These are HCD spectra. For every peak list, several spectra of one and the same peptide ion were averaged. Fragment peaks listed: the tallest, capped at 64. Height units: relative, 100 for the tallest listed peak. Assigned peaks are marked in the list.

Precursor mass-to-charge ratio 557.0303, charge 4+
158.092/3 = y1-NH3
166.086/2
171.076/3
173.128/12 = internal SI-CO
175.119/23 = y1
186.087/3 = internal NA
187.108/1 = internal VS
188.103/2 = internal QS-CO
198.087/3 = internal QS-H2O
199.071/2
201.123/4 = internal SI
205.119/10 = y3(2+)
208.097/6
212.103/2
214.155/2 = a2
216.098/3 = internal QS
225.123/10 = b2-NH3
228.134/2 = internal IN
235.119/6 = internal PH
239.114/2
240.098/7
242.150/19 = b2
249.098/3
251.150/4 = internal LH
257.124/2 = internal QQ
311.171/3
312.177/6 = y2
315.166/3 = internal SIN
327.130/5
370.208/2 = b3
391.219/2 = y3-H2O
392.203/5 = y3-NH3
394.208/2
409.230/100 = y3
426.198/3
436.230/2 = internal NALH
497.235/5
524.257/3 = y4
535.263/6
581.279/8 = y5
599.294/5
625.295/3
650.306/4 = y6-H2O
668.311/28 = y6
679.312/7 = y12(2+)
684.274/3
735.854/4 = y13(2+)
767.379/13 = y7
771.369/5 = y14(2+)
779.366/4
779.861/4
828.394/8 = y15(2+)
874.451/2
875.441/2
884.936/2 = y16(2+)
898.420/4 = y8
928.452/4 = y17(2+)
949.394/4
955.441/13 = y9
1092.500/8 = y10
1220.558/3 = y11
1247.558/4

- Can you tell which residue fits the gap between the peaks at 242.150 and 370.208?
  The match is glutamine (Q): gap 128.058, residue mass 128.059.

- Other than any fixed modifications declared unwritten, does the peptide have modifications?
  No modification to report.

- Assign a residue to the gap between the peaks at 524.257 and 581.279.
  Between the peaks lies a gap of 57.022, matching glycine (G), for which the residue mass is 57.021.

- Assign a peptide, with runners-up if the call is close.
  IQQSINALHQHGMVSGDPHR
Confidence in the match: confident

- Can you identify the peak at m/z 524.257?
  Peak m/z 524.257 -> y4: the last 4 residues (DPHR), charge 1+.

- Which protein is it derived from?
  Lipopolysaccharide core heptose(II) kinase WaaY (waaY, P27240), residues 144 to 163.

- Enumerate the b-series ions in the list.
  b2 and b3.

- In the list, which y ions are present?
  y1, y2, y3, y4, y5, y6, y7, y8, y9, y10, y11, y12, y13, y14, y15, y16 and y17.